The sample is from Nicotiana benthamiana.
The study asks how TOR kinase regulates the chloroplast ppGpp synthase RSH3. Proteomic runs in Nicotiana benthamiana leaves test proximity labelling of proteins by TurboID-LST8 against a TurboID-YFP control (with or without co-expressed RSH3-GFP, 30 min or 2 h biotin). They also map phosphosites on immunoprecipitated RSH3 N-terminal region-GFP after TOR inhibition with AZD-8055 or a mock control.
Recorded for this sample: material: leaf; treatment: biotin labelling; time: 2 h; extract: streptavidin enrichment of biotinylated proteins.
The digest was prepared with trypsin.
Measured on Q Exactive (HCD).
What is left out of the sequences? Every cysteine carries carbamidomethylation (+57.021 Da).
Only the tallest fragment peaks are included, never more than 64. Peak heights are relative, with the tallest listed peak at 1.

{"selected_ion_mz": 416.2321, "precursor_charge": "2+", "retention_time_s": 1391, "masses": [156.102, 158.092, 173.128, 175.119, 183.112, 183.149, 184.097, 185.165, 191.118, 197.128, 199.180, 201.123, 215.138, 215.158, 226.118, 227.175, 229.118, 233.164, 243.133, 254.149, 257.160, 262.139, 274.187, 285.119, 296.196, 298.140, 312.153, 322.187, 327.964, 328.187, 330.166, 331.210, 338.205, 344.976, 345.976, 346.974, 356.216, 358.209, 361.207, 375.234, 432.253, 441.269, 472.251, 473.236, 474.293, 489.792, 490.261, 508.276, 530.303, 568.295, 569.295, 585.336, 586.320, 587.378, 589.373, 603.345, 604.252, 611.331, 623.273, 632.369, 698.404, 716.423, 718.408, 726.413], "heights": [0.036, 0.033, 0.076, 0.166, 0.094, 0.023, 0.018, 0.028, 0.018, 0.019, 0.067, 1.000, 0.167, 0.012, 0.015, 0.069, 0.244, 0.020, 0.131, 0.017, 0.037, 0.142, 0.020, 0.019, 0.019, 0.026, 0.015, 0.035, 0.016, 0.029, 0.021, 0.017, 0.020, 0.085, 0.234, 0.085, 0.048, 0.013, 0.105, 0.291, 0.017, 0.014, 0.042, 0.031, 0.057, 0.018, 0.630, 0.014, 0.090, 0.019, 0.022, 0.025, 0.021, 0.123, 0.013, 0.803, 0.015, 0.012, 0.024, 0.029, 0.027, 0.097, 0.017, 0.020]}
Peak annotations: [(175.119, "y1"), (274.187, "y2"), (375.234, "y3"), (490.261, "y4"), (603.345, "y5"), (716.423, "y6"), (229.118, "b2"), (158.092, "y1-NH3"), (257.160, "y2-NH3"), (358.209, "y3-NH3"), (472.251, "y4-H2O"), (473.236, "y4-NH3"), (585.336, "y5-H2O"), (586.320, "y5-NH3"), (201.123, "a2"), (199.180, "internal-LI-CO"), (227.175, "internal-LI"), (312.153, "internal-IDT-H2O"), (330.166, "internal-IDT")]
ID: DLIDTVR, high
Modifications: none | Explained intensity: 64% | Bond coverage: 6 of 6 | Residues the ladder does not order: none